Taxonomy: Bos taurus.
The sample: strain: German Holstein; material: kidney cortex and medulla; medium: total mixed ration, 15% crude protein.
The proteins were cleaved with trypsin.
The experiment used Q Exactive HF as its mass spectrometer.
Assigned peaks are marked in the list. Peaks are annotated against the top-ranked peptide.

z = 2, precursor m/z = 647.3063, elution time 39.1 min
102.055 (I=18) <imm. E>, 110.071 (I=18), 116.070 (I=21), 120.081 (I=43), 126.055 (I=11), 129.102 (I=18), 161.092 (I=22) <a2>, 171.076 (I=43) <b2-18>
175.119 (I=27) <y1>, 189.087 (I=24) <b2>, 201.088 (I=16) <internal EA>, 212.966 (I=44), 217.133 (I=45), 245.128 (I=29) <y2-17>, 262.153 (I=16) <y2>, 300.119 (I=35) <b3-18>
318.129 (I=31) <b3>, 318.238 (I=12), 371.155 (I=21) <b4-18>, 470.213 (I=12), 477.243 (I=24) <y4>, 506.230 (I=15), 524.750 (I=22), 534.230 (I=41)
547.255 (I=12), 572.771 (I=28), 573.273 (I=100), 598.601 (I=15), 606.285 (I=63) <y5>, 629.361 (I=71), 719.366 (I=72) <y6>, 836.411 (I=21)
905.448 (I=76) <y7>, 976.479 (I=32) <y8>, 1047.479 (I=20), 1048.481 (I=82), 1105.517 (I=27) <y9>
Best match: STEAWIENTSR
Confidence: very strong
Modified residues: none
Elemental formula: C54H84N16O21
Calculated mass: 1292.5997 Da
Matched intensity: 47%
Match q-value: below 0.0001
Protein match: Nesprin-2 (SYNE2, F1MF78)
Taxon: Bos taurus
Neutral mass: 1292.598 Da
Order not fixed by the main ion series: S1-T2, N8-T9